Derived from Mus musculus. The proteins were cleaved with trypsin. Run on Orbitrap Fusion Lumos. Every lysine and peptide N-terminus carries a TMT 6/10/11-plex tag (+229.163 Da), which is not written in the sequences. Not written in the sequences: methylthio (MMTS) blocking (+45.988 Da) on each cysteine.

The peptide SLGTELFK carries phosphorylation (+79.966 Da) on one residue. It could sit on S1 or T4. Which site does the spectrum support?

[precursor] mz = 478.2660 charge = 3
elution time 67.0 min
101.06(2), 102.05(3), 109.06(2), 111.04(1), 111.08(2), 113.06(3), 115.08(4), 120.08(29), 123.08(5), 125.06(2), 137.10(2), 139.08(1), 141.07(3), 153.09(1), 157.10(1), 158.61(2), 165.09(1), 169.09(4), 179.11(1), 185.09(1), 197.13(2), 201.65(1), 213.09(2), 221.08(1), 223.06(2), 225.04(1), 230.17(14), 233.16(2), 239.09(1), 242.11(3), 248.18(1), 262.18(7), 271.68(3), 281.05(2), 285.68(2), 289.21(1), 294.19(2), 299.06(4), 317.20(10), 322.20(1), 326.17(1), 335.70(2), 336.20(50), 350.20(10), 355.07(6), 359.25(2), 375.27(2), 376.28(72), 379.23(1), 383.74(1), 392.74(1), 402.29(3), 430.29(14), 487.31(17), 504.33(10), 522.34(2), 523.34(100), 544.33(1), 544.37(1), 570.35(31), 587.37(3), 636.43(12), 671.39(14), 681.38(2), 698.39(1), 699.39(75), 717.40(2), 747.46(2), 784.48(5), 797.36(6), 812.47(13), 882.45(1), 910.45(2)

The site that agrees with b_1 at 317.20, b_2 at 430.29 and b_3 at 487.31 is T4 and not S1. Site: T4. Peptide: SLGT[Phospho]ELFK.

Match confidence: confident
Fragment annotation: {"102.05": "immonium E", "120.08": "immonium F", "230.17": "whole tag", "262.18": "y_2^2", "289.21": "a_1", "317.20": "b_1", "359.25": "y_1-NH3", "376.28": "y_1", "402.29": "a_2", "430.29": "b_2", "487.31": "b_3", "523.34": "y_2", "570.35": "b_4-H3PO4", "636.43": "y_3", "699.39": "b_5-H3PO4", "747.46": "y_4-H2O", "797.36": "b_5", "812.47": "b_6-H3PO4", "882.45": "a_6", "910.45": "b_6"}